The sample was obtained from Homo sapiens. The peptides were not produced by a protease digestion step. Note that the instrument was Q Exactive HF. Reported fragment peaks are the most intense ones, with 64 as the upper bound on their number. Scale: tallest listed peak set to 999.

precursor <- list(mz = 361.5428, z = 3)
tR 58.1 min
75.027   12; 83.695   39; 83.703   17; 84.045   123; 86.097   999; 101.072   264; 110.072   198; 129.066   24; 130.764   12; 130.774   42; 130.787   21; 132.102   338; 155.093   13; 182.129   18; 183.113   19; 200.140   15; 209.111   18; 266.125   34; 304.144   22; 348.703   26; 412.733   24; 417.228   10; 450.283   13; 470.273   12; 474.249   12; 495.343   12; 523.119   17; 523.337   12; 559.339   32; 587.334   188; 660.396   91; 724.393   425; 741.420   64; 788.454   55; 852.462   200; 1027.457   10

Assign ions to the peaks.
y1 = 132.102, b2 = 304.144, b3 = 417.228, b4 = 474.249, b5 = 587.334, b6 = 724.393, b5-CH4SO = 523.337, b6-CH4SO = 660.396, b7-CH4SO = 788.454, a5 = 559.339, HQ internal = 266.125, immonium Q-NH3 = 84.045, immonium L/I = 86.097, immonium Q = 101.072, immonium H = 110.072

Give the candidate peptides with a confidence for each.
  M[+15.9949]RLGLHQVL [0.99]

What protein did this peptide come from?
Protein diaphanous homolog 1 (DIAPH1, O60610), residues 339 to 347.

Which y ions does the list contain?
y1.

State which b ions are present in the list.
b2, b3, b4, b5 and b6.

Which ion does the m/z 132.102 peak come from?
The m/z 132.102 peak is y1, meaning the last residue (L), charge 1+.